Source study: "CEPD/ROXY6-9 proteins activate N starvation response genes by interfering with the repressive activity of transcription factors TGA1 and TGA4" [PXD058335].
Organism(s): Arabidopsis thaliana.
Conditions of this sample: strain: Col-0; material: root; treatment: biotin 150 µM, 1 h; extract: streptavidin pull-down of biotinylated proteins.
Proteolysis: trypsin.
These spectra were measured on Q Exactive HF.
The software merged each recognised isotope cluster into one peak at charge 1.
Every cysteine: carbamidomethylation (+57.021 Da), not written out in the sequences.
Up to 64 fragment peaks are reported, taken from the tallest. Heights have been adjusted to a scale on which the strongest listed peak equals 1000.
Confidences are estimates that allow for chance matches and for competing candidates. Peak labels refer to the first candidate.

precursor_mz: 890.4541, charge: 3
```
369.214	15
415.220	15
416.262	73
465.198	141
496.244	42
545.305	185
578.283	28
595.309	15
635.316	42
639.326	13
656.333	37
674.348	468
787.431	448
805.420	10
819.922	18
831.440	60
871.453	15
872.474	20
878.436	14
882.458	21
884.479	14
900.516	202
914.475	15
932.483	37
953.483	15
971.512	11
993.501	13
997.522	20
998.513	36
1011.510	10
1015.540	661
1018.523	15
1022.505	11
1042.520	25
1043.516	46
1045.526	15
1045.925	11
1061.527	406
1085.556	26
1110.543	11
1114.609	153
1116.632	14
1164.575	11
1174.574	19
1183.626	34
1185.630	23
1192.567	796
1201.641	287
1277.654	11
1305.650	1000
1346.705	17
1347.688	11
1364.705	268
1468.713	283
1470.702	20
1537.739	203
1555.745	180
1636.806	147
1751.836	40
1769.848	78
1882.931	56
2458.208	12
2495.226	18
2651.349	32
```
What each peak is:
y3: 416.26
y4: 545.31
y5: 674.35
y6: 787.43
y7: 900.52
y8: 1015.54
y9: 1114.61
y10: 1201.64
y11: 1364.71
b3: 369.21
b5: 635.32
b7: 831.44
b8: 932.48
b9: 1061.53
b10: 1192.57
b11: 1305.65
b12: 1468.71
b13: 1555.75
b15: 1769.85
b16: 1882.93
b17++: 998.51
b21: 2495.23
y5-H2O: 656.33
y8-H2O: 997.52
y10-H2O: 1183.63
y11-H2O: 1346.71
y11-NH3: 1347.69
b8-H2O: 914.48
b9-H2O: 1043.52
b13-H2O: 1537.74
b14-H2O: 1636.81
b15-H2O: 1751.84
a10: 1164.58
a11: 1277.65
internal SVDL: 415.22
internal YSVD: 465.20
Best match: (+27.99)-IQVEHPVTEMIYSVDLIEEQIR (75%)
Precursor neutral mass: 2668.340 Da